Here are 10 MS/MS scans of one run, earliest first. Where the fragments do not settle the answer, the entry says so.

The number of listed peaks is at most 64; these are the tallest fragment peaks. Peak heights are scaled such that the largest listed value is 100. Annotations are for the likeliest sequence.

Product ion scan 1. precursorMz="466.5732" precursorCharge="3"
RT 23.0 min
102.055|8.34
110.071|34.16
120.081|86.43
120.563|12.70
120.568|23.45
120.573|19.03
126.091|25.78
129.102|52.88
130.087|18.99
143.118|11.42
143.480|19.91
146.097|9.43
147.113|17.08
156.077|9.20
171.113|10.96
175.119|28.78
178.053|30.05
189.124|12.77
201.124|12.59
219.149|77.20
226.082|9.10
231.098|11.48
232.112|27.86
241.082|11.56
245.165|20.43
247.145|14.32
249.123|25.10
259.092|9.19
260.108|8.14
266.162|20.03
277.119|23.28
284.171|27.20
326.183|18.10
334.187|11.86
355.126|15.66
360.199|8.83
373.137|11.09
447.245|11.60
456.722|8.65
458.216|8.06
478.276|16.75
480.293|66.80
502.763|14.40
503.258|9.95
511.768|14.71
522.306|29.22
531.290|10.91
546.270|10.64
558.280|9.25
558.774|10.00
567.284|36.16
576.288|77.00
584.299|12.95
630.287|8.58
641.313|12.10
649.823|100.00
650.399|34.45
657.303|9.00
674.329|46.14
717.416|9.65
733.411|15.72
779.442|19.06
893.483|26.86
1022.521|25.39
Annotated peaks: 147.113 -> y1, 284.171 -> y2, 480.293 -> y4, 650.399 -> y5, 779.442 -> y6, 893.483 -> y7, 447.245 -> y7++, 1022.521 -> y8, 511.768 -> y8++, 576.288 -> y9++, 649.823 -> y10++, 247.145 -> b2, 129.102 -> y1-H2O, 130.087 -> y1-NH3, 266.162 -> y2-H2O, 502.763 -> y8-H2O++, 503.258 -> y8-NH3++, 567.284 -> y9-H2O++, 641.313 -> y10-NH3++, 219.149 -> a2, 231.098 -> internal EE-CO, 241.082 -> internal EE-H2O, 249.123 -> internal FE-CO, 259.092 -> internal EE, 277.119 -> internal FE, 334.187 -> internal PVH, 355.126 -> internal EEN-H2O, 373.137 -> internal EEN, 102.055 -> imm. E, 110.071 -> imm. H, 120.081 -> imm. F, 126.091 -> imm. K(ac)-NH3, 143.118 -> imm. K(ac)
Plausible peptides:
* VFEENEK(ac)PVHK - strong, 90%
Precursor mass error: -0.6 ppm
Matched intensity: 66%
Neutral mass: 1396.698 Da
Stretches of unproven order: P8-V9

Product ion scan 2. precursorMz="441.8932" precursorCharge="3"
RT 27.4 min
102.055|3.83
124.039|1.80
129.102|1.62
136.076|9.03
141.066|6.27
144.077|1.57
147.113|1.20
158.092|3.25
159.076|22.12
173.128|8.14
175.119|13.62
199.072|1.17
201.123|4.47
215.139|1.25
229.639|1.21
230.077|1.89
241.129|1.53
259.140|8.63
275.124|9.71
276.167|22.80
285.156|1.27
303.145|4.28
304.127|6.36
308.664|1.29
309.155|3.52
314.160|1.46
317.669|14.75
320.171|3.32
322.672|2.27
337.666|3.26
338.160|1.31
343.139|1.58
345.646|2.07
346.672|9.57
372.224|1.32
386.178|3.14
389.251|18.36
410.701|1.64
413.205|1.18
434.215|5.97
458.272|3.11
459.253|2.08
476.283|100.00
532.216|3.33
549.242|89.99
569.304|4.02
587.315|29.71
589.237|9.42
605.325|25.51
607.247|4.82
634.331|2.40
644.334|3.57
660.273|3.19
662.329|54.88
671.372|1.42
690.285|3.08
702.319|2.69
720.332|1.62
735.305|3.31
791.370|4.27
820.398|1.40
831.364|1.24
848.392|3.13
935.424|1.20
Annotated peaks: 175.119 -> y1, 276.167 -> y2, 389.251 -> y3, 476.283 -> y4, 320.171 -> b2, 434.215 -> b3, 549.242 -> b4, 275.124 -> b4++, 662.329 -> b5, 848.392 -> b6, 935.424 -> b7, 158.092 -> y1-NH3, 259.140 -> y2-NH3, 372.224 -> y3-NH3, 458.272 -> y4-H2O, 459.253 -> y4-NH3, 229.639 -> y4-H2O++, 644.334 -> y5-H2O, 322.672 -> y5-H2O++, 303.145 -> b2-NH3, 532.216 -> b4-NH3, 831.364 -> b6-NH3, 634.331 -> a5, 820.398 -> a6, 173.128 -> internal SL-CO, 201.123 -> internal SL, 215.139 -> internal LT, 230.077 -> internal ND, 386.178 -> internal RND, 136.076 -> imm. Y
Plausible peptides:
* YRNDLE(cam)SLTR - weak, 50%
Neutral mass: 1322.658 Da

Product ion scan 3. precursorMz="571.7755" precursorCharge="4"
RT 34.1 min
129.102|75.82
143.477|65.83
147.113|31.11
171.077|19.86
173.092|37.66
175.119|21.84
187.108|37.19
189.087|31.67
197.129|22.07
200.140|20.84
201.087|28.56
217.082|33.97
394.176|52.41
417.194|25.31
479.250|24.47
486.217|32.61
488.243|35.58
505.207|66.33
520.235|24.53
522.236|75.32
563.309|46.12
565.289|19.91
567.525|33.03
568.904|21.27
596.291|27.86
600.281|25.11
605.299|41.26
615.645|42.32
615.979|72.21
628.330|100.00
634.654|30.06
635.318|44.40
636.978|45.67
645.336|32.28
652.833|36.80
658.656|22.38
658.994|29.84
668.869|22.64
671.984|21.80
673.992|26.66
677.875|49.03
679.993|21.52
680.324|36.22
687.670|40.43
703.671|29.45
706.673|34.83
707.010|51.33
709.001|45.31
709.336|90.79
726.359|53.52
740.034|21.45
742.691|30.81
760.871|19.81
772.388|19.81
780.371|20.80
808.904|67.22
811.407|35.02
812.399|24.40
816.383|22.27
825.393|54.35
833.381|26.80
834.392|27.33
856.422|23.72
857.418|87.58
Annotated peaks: 147.113 -> y1, 394.176 -> y3, 522.236 -> y4, 635.318 -> y5, 833.381 -> y7, 417.194 -> y7++, 605.299 -> b12++, 726.359 -> b14++, 760.871 -> b15++, 825.393 -> b16++, 129.102 -> y1-H2O, 505.207 -> y4-NH3, 596.291 -> b12-H2O++, 652.833 -> b13-H2O++, 816.383 -> b16-H2O++, 567.525 -> prec-NH3++++, 834.392 -> y7 13C
Plausible peptides:
* GTIANDKGEHVSIES(-h2o)EIQSC(cam)K - very weak, 30%
Neutral mass: 2283.073 Da

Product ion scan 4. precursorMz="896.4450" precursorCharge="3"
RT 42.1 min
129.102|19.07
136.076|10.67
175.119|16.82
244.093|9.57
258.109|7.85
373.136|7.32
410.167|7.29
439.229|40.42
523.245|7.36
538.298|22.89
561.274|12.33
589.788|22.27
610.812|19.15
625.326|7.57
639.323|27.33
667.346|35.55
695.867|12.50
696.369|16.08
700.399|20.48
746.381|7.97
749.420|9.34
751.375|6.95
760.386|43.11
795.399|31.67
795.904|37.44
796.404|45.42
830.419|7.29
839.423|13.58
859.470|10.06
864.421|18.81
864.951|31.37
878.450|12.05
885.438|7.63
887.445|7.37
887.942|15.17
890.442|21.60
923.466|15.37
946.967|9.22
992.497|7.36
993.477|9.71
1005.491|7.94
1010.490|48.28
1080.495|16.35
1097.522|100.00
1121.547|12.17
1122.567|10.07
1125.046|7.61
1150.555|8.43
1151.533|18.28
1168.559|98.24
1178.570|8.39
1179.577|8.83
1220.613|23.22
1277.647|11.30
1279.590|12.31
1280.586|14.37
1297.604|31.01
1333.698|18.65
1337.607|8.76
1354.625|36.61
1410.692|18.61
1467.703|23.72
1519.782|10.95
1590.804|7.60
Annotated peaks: 175.119 -> y1, 439.229 -> y3, 538.298 -> y4, 667.346 -> y5, 795.399 -> y6, 1010.490 -> y8, 1097.522 -> y9, 1168.559 -> y10, 1354.625 -> y11, 1467.703 -> y12, 749.420 -> b6, 992.497 -> b8, 1121.547 -> b9, 561.274 -> b9++, 1220.613 -> b10, 610.812 -> b10++, 1333.698 -> b11, 760.386 -> b12++, 1590.804 -> b13, 795.904 -> b13++, 839.423 -> b14++, 946.967 -> b16++, 1125.046 -> b19++, 1080.495 -> y9-NH3, 1150.555 -> y10-H2O, 1151.533 -> y10-NH3, 1337.607 -> y11-NH3, 751.375 -> b12-H2O++, 830.419 -> b14-H2O++, 887.445 -> b15-H2O++, 890.442 -> prec-H2O+++, 244.093 -> internal DQ, 258.109 -> internal QE, 373.136 -> internal DQE, 136.076 -> imm. Y, 796.404 -> b13++ 13C, 887.942 -> b15-H2O++ 13C
Plausible peptides:
* SKKYELDQEVIE(cam)ASNTQEVTYR - very weak, 35%
* SKKYELDQE(cam)VIEASNTQEVTYR - very weak, 25%
* SKKYELD(cam)QEVIEASNTQEVTYR - very weak, 5%
Neutral mass: 2686.313 Da

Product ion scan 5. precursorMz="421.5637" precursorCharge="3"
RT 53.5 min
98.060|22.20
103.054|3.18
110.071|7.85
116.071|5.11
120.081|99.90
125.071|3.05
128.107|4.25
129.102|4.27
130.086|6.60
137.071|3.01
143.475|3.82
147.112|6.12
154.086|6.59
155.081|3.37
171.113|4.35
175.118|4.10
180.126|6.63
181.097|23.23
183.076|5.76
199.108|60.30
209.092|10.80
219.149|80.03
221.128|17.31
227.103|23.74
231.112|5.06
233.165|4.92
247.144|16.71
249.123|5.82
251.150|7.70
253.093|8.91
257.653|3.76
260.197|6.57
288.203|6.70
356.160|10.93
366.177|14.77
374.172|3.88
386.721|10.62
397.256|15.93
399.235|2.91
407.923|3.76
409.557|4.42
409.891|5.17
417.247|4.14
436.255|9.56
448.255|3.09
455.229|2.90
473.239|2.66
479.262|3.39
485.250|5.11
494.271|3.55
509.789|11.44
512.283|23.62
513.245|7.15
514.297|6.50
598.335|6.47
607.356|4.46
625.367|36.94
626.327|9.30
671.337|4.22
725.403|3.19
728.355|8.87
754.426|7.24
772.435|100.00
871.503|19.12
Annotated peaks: 147.112 -> y1, 260.197 -> y2, 397.256 -> y3, 512.283 -> y4, 625.367 -> y5, 772.435 -> y6, 386.721 -> y6++, 871.503 -> y7, 436.255 -> y7++, 509.789 -> y8++, 129.102 -> y1-H2O, 130.086 -> y1-NH3, 494.271 -> y4-H2O, 607.356 -> y5-H2O, 754.426 -> y6-H2O, 227.103 -> b2-H2O, 374.172 -> b3-H2O, 473.239 -> b4-H2O, 116.071 -> a1, 219.149 -> internal FV-CO, 221.128 -> internal TF-CO, 231.112 -> internal TF-H2O, 247.144 -> internal FV, 249.123 -> internal TF, 251.150 -> internal HL, 253.093 -> internal DH, 366.177 -> internal LDH, 479.262 -> internal LDHL, 513.245 -> internal FLDH, 110.071 -> imm. H, 120.081 -> imm. F
Plausible peptides:
* (ac)-TTFVFLDHLK - strong, 90%
Precursor mass error: -1.1 ppm
Matched intensity: 69%
Neutral mass: 1261.669 Da
Stretches of unproven order: T1-T2

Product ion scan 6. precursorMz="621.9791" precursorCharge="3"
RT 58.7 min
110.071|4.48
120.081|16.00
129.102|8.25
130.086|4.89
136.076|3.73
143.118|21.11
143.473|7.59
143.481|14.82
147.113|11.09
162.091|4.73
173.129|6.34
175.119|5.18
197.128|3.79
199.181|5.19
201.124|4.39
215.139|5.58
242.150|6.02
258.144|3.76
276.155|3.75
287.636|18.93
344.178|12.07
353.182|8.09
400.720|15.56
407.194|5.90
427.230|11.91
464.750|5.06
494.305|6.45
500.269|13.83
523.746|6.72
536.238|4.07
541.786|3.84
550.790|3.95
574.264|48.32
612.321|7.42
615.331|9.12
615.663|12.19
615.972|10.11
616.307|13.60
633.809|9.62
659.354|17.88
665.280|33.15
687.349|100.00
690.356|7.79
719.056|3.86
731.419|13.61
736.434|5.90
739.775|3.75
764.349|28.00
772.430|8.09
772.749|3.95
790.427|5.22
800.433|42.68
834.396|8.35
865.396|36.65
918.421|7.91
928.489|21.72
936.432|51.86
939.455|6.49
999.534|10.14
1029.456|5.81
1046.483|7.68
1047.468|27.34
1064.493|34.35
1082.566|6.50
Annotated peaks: 147.113 -> y1, 276.155 -> y2, 407.194 -> y3, 536.238 -> y4, 665.280 -> y5, 764.349 -> y6, 865.396 -> y7, 936.432 -> y8, 1064.493 -> y9, 427.230 -> b3, 574.264 -> b4, 287.636 -> b4++, 687.349 -> b5, 344.178 -> b5++, 800.433 -> b6, 400.720 -> b6++, 928.489 -> b7, 464.750 -> b7++, 999.534 -> b8, 500.269 -> b8++, 550.790 -> b9++, 129.102 -> y1-H2O, 130.086 -> y1-NH3, 258.144 -> y2-H2O, 918.421 -> y8-H2O, 1046.483 -> y9-H2O, 1047.468 -> y9-NH3, 523.746 -> y9-H2O++, 736.434 -> b6-CH4SO, 1082.566 -> b9-H2O, 541.786 -> b9-H2O++, 659.354 -> a5, 615.972 -> prec-H2O+++, 616.307 -> prec-NH3+++, 173.129 -> internal TV-CO, 201.124 -> internal TV, 242.150 -> internal LQ
Plausible peptides:
* (ac)-REVM(ox)LLQATVEEMEK - moderate, 75%
Neutral mass: 1862.915 Da

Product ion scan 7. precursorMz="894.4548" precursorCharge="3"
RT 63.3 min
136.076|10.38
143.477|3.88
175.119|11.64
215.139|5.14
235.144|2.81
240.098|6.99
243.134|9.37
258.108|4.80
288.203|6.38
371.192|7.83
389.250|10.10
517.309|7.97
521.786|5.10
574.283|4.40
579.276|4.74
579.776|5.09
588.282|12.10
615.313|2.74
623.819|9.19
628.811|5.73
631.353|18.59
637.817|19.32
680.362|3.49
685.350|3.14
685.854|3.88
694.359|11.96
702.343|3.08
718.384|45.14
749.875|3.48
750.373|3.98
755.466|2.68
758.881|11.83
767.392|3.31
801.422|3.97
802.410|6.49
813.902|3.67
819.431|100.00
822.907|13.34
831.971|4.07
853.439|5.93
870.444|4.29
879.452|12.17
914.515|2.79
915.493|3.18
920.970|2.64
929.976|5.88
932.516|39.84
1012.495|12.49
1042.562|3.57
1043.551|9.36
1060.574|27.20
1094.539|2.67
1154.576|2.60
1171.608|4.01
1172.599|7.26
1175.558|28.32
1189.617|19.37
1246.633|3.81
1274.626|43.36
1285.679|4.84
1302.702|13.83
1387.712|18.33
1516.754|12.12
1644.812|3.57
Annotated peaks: 175.119 -> y1, 288.203 -> y2, 389.250 -> y3, 517.309 -> y4, 631.353 -> y5, 718.384 -> y6, 819.431 -> y7, 932.516 -> y8, 1060.574 -> y9, 1189.617 -> y10, 1302.702 -> y11, 801.422 -> y7-H2O, 802.410 -> y7-NH3, 915.493 -> y8-NH3, 1042.562 -> y9-H2O, 1043.551 -> y9-NH3, 521.786 -> y9-H2O++, 1171.608 -> y10-H2O, 1172.599 -> y10-NH3, 1285.679 -> y11-NH3, 215.139 -> internal LT, 240.098 -> internal EQ-H2O, 243.134 -> internal LE, 258.108 -> internal EQ, 371.192 -> internal LEQ, 136.076 -> imm. Y
Plausible peptides:
* (cam)-TDSLSMPSIQYVLEQLTSNQTLR - weak, 50%
* TD(cam)SLSMPSIQYVLEQLTSNQTLR - very weak, 25%
* TDSLSM(cam)PSIQYVLEQLTSNQTLR - very weak, 10%
Neutral mass: 2680.343 Da

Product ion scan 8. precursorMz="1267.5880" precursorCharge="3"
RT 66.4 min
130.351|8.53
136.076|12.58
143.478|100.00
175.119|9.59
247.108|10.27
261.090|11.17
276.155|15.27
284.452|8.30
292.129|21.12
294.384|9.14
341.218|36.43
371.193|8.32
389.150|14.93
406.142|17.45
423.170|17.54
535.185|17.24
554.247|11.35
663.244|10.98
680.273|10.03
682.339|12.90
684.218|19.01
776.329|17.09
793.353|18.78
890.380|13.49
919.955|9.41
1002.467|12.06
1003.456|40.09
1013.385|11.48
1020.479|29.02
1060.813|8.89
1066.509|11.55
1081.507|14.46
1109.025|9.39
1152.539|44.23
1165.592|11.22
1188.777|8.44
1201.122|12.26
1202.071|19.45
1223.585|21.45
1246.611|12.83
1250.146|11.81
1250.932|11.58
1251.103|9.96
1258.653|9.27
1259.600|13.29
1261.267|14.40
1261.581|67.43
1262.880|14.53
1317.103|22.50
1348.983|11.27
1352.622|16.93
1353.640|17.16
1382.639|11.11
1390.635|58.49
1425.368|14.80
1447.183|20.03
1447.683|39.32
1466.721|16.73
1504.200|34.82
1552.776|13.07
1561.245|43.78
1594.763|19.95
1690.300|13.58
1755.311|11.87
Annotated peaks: 276.155 -> y2, 554.247 -> y4, 682.339 -> y5, 1081.507 -> y9, 1152.539 -> y10, 1223.585 -> y11, 1352.622 -> y12, 1594.763 -> y14, 919.955 -> y16++, 1109.025 -> y20++, 1202.071 -> y22++, 1259.600 -> y23++, 1317.103 -> y24++, 1390.635 -> y25++, 1447.183 -> y26++, 1504.200 -> y27++, 292.129 -> b2, 423.170 -> b3, 680.273 -> b5, 793.353 -> b6, 1020.479 -> b8, 406.142 -> b3-NH3, 535.185 -> b4-NH3, 663.244 -> b5-NH3, 776.329 -> b6-NH3, 890.380 -> b7-NH3, 1002.467 -> b8-H2O, 1003.456 -> b8-NH3, 1261.581 -> prec-NH3+++, 261.090 -> internal ME, 341.218 -> internal LNI, 371.193 -> internal EQL, 389.150 -> internal MEQ, 136.076 -> imm. Y, 1447.683 -> y26++ 13C
Plausible peptides:
* QYMEQLNIFDDVSSGAYMLELEAAENGVKYDEK as its M+1 isotope - very strong, 99%
Matched intensity: 62%
Neutral mass: 3799.742 Da (M+1 peak)
Stretches of unproven order: Q1-Y2, E4-Q5, V12-S13, S14-Y17, M18-L19, E20-L21, E25-V28, Y30-D31, E32-K33

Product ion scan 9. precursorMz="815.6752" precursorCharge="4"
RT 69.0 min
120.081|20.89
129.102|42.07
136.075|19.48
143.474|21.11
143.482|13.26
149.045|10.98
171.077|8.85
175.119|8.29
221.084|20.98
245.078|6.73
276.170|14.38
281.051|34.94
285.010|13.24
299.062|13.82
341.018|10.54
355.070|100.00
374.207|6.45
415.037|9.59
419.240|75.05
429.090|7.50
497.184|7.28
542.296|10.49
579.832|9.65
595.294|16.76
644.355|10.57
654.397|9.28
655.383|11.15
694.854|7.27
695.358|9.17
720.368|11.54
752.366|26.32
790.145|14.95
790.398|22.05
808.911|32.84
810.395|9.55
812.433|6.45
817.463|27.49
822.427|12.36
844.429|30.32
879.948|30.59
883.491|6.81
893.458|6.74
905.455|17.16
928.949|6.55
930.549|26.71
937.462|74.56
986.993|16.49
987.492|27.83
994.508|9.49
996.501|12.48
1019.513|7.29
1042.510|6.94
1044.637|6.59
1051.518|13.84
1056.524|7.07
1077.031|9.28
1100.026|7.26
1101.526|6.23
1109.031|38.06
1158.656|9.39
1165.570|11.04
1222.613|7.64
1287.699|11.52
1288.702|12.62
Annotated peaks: 595.294 -> y5, 822.427 -> y7, 893.458 -> y8, 994.508 -> y9, 694.854 -> y12++, 752.366 -> y13++, 808.911 -> y14++, 844.429 -> y15++, 879.948 -> y16++, 937.462 -> y17++, 986.993 -> y18++, 1051.518 -> y19++, 1109.031 -> y20++, 1165.570 -> y21++, 276.170 -> b2, 654.397 -> b6, 817.463 -> b7, 930.549 -> b8, 1158.656 -> b10, 579.832 -> b10++, 1287.699 -> b11, 644.355 -> b11++, 129.102 -> y1-H2O, 720.368 -> y13-CH4SO++, 812.433 -> y15-CH4SO++, 928.949 -> y17-NH3++, 1019.513 -> y19-CH4SO++, 1042.510 -> y19-H2O++, 1077.031 -> y20-CH4SO++, 1100.026 -> y20-H2O++, 245.078 -> internal DE, 374.207 -> internal PLY, 542.296 -> internal PAPLY, 655.383 -> internal PAPLYI, 120.081 -> imm. F, 136.075 -> imm. Y, 695.358 -> y12++ 13C, 987.492 -> y18++ 13C, 1288.702 -> b11 13C
Plausible peptides:
* FKPAPLYILDEVDAALDLSH(cam)TANIGMM(ox)IK - weak, 40%
* FKPAPLYILDEVDAALDLSH(cam)TANIGM(ox)MIK - very weak, 30%
Neutral mass: 3258.672 Da

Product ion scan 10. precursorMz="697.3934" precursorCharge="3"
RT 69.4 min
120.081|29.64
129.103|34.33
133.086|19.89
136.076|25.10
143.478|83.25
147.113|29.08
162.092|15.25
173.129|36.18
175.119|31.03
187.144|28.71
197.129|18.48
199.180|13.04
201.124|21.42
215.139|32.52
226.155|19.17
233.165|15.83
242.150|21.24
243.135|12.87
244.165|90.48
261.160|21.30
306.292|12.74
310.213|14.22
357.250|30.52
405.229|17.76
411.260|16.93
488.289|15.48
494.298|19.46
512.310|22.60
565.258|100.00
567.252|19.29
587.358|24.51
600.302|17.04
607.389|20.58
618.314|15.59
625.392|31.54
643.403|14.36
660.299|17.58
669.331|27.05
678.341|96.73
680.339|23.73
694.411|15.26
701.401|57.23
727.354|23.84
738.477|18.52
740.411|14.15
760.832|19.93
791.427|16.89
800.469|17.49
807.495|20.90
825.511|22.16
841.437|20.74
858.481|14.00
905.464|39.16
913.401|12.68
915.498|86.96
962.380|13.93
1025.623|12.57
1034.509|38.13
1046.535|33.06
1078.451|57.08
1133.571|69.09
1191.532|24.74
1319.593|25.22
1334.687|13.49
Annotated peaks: 147.113 -> y1, 244.165 -> y2, 357.250 -> y3, 488.289 -> y4, 587.358 -> y5, 701.401 -> y6, 800.469 -> y7, 915.498 -> y8, 1046.535 -> y9, 1133.571 -> y10, 215.139 -> b2, 643.403 -> b6, 129.103 -> y1-H2O, 226.155 -> y2-H2O, 197.129 -> b2-H2O, 310.213 -> b3-H2O, 411.260 -> b4-H2O, 512.310 -> b5-H2O, 625.392 -> b6-H2O, 738.477 -> b7-H2O, 825.511 -> b8-H2O, 1025.623 -> b10-H2O, 187.144 -> a2
Plausible peptides:
* LTITTILSLSMDVNVMLPK as its M+1 isotope - very strong, 99%
Matched intensity: 40%
Neutral mass: 2089.158 Da (M+1 peak)
Stretches of unproven order: L1-T2, I3-I6, L7-L9

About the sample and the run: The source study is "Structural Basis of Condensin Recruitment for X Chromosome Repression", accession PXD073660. The sample analysed here came from Caenorhabditis elegans. Sample conditions: treatment: BS3 cross-linking; dose: 0.5 mM BS3; extract: in-gel trypsin digest of cross-linked bands. Proteolysis was carried out with trypsin. The experiment used Orbitrap Ascend as its mass spectrometer.